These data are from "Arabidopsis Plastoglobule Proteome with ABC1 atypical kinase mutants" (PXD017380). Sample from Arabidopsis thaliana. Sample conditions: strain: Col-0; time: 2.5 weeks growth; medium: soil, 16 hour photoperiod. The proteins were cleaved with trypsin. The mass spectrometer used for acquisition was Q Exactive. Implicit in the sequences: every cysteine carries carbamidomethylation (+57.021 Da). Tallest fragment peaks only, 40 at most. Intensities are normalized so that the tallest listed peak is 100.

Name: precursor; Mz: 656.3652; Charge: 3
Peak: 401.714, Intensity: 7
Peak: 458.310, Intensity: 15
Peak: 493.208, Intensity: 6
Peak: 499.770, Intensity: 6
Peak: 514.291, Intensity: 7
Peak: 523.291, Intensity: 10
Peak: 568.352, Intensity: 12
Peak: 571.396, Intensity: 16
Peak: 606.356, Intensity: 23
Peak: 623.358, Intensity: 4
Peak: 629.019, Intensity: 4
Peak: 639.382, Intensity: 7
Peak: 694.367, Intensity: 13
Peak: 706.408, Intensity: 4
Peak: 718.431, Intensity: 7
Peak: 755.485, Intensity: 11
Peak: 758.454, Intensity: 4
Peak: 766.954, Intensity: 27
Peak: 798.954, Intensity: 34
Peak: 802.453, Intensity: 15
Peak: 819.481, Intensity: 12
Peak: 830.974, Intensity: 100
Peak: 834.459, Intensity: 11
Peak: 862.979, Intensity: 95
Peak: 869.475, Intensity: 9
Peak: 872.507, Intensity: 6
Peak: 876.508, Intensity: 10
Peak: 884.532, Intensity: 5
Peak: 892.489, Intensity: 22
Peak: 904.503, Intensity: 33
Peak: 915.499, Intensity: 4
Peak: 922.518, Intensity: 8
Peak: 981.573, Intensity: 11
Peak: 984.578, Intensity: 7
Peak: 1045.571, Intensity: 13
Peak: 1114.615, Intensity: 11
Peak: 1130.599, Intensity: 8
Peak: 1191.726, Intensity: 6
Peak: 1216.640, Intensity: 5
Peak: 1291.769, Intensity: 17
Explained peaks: 458.31 y4, 571.40 y5 +I, 718.43 y6 +M[Oxidation], 819.48 y7 +T, 1045.57 y9 +PE, 523.29 y9^2, 706.41 y12^2 +RPL, 798.95 y14^2 +GQ, 834.46 y15^2 +A, 862.98 y16^2 +G, 922.52 b9, 755.49 y7-CH4SO, 802.45 y7-NH3, 981.57 y9-CH4SO, 514.29 y9-H2O^2, 766.95 y14-CH4SO^2, 694.37 b7-H2O, 904.50 b9-H2O, 1130.60 b11-H2O
Best hit: ELGAGQRPLPETM[Oxidation]IALVR, probability 99%
Modifications: oxidation on M13
Monoisotopic mass: 1966.0670 Da
Cleavages seen: 9 of 17
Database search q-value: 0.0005